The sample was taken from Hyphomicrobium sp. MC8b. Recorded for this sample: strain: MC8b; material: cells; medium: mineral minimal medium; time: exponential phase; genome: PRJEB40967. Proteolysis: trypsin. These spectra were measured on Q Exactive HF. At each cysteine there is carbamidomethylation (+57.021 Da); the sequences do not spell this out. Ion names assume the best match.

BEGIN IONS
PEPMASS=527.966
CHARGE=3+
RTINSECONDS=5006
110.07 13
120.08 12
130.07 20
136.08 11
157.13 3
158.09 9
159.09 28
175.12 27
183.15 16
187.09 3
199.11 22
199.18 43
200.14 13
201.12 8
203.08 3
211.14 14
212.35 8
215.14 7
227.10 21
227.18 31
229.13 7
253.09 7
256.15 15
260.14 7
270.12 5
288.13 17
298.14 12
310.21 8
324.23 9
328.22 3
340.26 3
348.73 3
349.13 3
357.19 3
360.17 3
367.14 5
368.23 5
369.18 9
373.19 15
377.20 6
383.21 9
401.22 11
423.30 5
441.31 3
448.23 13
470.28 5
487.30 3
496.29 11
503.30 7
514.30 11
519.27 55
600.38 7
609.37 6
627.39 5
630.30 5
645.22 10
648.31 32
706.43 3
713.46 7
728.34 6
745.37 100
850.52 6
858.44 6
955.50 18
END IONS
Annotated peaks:
m/z 158.09: y1-NH3
m/z 159.09: immonium W
m/z 175.12: y1
m/z 183.15: int(PL-CO)
m/z 199.11: int(PE-CO)
m/z 199.18: a2
m/z 203.08: int(AM)
m/z 211.14: int(PL)
m/z 215.14: int(IT)
m/z 227.10: int(PE)
m/z 227.18: b2
m/z 229.13: y2-NH3
m/z 260.14: y5++
m/z 270.12: int(TW-H2O)
m/z 288.13: int(TW)
m/z 298.14: int(PEA)
m/z 310.21: int(LIT-H2O)
m/z 328.22: int(LIT)
m/z 340.26: b3
m/z 360.17: y3-NH3
m/z 369.18: int(PEAA)
m/z 373.19: y7++
m/z 377.20: y3
m/z 383.21: int(ITW-H2O)
m/z 401.22: int(ITW)
m/z 423.30: b4-H2O
m/z 441.31: b4
m/z 448.23: y4
m/z 514.30: int(LITW)
m/z 519.27: y5
m/z 609.37: b5-H2O
m/z 627.39: b5
m/z 630.30: y6-H2O
m/z 648.31: y6
m/z 706.43: b6-H2O
m/z 728.34: y7-NH3
m/z 745.37: y7
m/z 858.44: y8
m/z 955.50: y9
Proposed sequence: ILITWPLPEAAMAR, probability 0.99
Formula: C74H120N18O18S | Intensity explained: 76% | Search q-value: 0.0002 | Precursor neutral mass: 1580.876 Da | Stretches of unproven order: M12-A13